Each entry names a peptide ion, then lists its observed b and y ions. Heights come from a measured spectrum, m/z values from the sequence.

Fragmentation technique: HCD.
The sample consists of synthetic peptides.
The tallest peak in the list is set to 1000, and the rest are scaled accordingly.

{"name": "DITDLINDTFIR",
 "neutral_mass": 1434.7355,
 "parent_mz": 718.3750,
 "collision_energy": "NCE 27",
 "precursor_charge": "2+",
 "mz_array": [765.389, 878.473, 1207.632, 229.118, 445.193, 1106.584, 558.277, 991.557, 330.166, 536.319, 435.271, 651.346, 175.119, 288.203, 604.320],
 "intensity_array": [1000, 969, 603, 374, 367, 357, 296, 296, 290, 143, 110, 108, 94, 91, 60],
 "annotation": ["y6", "y7", "y10", "b2", "b4", "y9", "b5", "y8", "b3", "y4", "y3", "y5", "y1", "y2", "y10 2+"]}

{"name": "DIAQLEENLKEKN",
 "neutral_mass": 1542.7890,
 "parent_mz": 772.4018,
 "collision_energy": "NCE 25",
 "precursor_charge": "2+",
 "mz_array": [658.346, 229.118, 1003.505, 428.214, 1116.589, 300.155, 622.828, 261.156, 541.298, 706.375, 874.463, 518.293, 390.198, 1283.648, 714.888, 745.420, 1026.510, 670.341, 1315.685, 1244.648, 799.383, 631.377, 913.426, 133.061, 642.328, 558.798, 1154.605, 1411.743],
 "intensity_array": [1000, 500, 472, 429, 420, 298, 286, 261, 252, 247, 239, 235, 230, 190, 177, 167, 166, 123, 94, 86, 82, 76, 64, 53, 35, 35, 31, 16],
 "annotation": ["y11 2+", "b2", "y8", "b4", "y9", "b3", "y10 2+", "y2", "b5", "b12 2+", "y7", "y4", "y3", "b11", "y12 2+", "y6", "b9", "b6", "y11", "y10", "b7", "y5", "b8", "y1", "b11 2+", "y9 2+", "b10", "b12"]}

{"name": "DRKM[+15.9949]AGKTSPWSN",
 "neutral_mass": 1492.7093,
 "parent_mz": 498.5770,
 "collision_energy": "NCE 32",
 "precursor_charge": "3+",
 "mz_array": [133.061, 220.093, 637.819, 681.335, 496.253, 544.779, 400.230, 991.499, 618.303, 402.213, 272.135, 547.266, 803.419, 675.324, 452.737, 503.225, 904.467, 309.655, 947.458, 406.172],
 "intensity_array": [1000, 692, 318, 211, 164, 108, 51, 36, 34, 33, 29, 28, 26, 24, 24, 21, 13, 13, 8, 7],
 "annotation": ["y1", "y2", "b11 2+", "b12 2+", "b9 2+", "b10 2+", "b3", "b9", "b5", "b7 2+", "b2", "b4", "b7", "b6", "b8 2+", "y4", "b8", "b5 2+", "y9", "y3"]}